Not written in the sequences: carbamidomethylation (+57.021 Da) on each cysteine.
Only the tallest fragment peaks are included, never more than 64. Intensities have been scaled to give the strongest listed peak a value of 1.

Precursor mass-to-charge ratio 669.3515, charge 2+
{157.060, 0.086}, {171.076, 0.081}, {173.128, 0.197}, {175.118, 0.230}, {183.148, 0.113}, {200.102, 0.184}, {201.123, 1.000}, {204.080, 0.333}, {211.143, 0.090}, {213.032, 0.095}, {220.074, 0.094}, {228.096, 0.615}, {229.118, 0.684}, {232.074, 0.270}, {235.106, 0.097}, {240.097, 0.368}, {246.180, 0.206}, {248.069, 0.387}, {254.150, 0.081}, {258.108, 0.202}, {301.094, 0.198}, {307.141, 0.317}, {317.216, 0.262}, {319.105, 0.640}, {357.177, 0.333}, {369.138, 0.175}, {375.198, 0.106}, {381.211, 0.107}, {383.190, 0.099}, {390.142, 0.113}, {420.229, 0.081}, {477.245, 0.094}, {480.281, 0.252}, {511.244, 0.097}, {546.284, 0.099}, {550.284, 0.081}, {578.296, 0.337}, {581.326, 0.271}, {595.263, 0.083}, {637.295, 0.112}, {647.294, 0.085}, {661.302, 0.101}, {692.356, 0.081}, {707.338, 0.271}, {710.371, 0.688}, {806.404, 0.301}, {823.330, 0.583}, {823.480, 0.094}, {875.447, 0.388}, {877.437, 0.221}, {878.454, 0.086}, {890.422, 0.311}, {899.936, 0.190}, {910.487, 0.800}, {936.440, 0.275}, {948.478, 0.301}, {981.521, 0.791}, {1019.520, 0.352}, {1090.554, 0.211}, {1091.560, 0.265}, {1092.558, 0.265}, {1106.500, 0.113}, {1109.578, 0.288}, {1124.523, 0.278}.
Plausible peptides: {"VEQASIETYAVK": 0.99}
Molecular formula: C59H96N14O21; Theoretical neutral mass: 1336.6874 Da; Precursor error: +0.7 ppm; Intensity explained: 38%; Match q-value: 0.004
Labelled peaks:
- a2, 201.123
- b2, 229.118
- y2, 246.180
- y3, 317.216
- b3, 357.177
- y4, 480.281
- y10-H2O++, 546.284
- y5, 581.326
- y6-H2O, 692.356
- y6, 710.371
- y8, 910.487
- y9, 981.521
- y10-H2O, 1091.560
- y10-NH3, 1092.558
- y10, 1109.578

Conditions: Protease used: trypsin. Analysis was carried out on Q Exactive.